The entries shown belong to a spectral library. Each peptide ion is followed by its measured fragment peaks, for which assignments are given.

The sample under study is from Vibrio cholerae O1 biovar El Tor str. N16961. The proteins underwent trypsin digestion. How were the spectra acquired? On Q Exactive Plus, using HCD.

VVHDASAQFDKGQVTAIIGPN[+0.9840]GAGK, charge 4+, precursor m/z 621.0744
101.071|6 (imm Q)
110.071|9 (imm H)
112.112|3
120.080|8 (imm F)
127.086|7 (internal GP-CO)
129.102|15 (y1-H2O)
136.075|4
147.112|4 (y1)
155.081|3 (internal GP)
157.133|3
169.096|3
171.111|3 (internal IG)
171.149|7 (a2)
173.091|3 (internal TA)
183.148|8
186.086|4 (internal GQ)
187.107|11 (y2-NH3)
199.143|4 (b2)
199.179|4
204.133|6 (y2)
211.143|10
214.117|9
253.092|3 (internal HD)
270.107|4 (internal GPN[+0.9840])
272.638|8 (y6^2)
301.150|6 (y7^2)
326.171|4
332.190|23 (y4)
336.202|9 (b3)
416.176|9
447.216|40 (y5)
451.229|6 (b4)
486.291|10
522.267|13 (b5)
526.258|9
544.270|57 (y6)
583.279|13
601.291|100 (y7)
609.291|9 (b6)
611.306|4
638.290|8
654.380|26
662.319|8 (b7-H2O)
680.335|6 (b7)
692.329|18 (b13^2)
714.373|50 (y8)
741.870|9 (b14^2)
753.309|7
758.375|4
778.380|8
783.382|10 (b15-H2O^2)
783.874|5 (b15-NH3^2)
792.391|4 (b15^2)
796.384|6
801.446|19
808.396|16 (b8)
818.902|11 (b16-H2O^2)
827.458|7 (y9)
827.904|10 (b16^2)
872.490|13
955.450|10 (b9)
1030.549|13
1031.389|14
1070.487|12 (b10)
Certainty: high, 98%